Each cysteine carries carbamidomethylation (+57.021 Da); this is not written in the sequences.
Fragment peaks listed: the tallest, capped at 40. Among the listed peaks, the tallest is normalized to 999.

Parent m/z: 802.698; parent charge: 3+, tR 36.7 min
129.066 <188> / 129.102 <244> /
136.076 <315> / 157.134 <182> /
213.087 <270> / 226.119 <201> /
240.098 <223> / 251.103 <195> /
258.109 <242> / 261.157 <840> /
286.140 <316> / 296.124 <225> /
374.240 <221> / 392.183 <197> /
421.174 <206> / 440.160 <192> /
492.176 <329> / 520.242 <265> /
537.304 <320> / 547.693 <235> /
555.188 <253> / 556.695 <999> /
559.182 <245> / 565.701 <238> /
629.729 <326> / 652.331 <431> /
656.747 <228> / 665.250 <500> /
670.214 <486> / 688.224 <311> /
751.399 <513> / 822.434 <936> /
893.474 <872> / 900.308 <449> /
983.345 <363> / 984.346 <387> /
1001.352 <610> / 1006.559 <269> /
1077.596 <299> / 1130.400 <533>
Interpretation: EPACDDPDTEQAALAAVDYINK (0.98)
Mods: only the fixed ones
Formula: C101H156N26O40S
Calculated mass: 2405.0693 Da
Backbone bonds with an ion: 13 of 21
From protein: Alpha-2-HS-glycoprotein (AHSG, P12763)
Protein's organism: Bos taurus
Precursor neutral mass: 2405.072 Da
Ions assigned: 129.102 [y1-H2O]; 136.076 [imm. Y]; 213.087 [int DP]; 240.098 [int EQ-H2O]; 258.109 [int EQ]; 261.157 [y2]; 286.140 [int AVD]; 374.240 [y3]; 392.183 [int DYI]; 440.160 [b4-H2O]; 537.304 [y4]; 555.188 [b5-H2O]; 559.182 [int PACDD]; 652.331 [y5]; 670.214 [b6-H2O]; 688.224 [b6]; 751.399 [y6]; 822.434 [y7]; 893.474 [y8]; 900.308 [b8]; 983.345 [b9-H2O]; 984.346 [b9-H2O iso1]; 1001.352 [b9]; 1006.559 [y9]; 1077.596 [y10]; 1130.400 [b10]

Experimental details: Proteolysis: trypsin. The instrument in this experiment was Q Exactive.